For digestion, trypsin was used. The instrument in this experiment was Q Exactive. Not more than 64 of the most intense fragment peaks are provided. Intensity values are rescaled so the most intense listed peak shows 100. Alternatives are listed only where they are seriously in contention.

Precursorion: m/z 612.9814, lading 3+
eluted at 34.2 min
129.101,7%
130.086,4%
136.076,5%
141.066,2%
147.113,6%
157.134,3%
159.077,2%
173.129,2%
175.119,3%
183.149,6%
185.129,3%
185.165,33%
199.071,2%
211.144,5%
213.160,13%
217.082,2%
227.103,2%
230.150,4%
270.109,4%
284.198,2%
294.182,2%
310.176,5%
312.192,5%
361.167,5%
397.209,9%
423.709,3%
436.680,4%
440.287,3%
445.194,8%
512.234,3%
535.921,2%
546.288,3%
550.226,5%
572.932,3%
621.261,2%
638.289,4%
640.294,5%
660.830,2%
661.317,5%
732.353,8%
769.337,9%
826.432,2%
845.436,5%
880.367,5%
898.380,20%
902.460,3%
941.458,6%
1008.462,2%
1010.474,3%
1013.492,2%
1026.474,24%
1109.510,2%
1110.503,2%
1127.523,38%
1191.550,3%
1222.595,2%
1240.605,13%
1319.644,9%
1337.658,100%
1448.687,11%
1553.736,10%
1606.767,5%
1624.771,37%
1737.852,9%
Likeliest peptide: VLASEPLTKEEQDSYK (prob. 99%)
PTMs: none; Chemical formula: C80H129N19O30; Calculated mass: 1835.9153 Da; Precursor error: +3.9 ppm; Explained intensity: 83%; Bond coverage: 14 of 15; Observed mass: 1835.922 Da; Order not shown by the fragments: S4-E5
Annotated peaks:
y11	1337.658
y9	1127.523
y14	1624.771
a2	185.165
y8	1026.474
y7	898.380
b2	213.160
y10	1240.605
y12-H2O	1448.687
y13	1553.736
y11-H2O	1319.644
y6	769.337
y15	1737.852
y3	397.209
y1-H2O	129.101
int. PL-CO	183.149
y1	147.113
y7-H2O	880.367
y14-H2O	1606.767
int. PL	211.144
y2	310.176
y5	640.294
imm(Y)	136.076
int. PLT	312.192
y1-NH3	130.086
int. TK	230.150
y4	512.234
int. PLTK	440.287
int. LA-CO	157.134
int. LA	185.129
int. EP	227.103
int. SE	217.082
int. AS-H2O	141.066
int. PLT-H2O	294.182
int. AS	159.077
int. SE-H2O	199.071
y9-NH3	1110.503
y8-H2O	1008.462
y10-H2O	1222.595
y9-H2O	1109.510
b3	284.198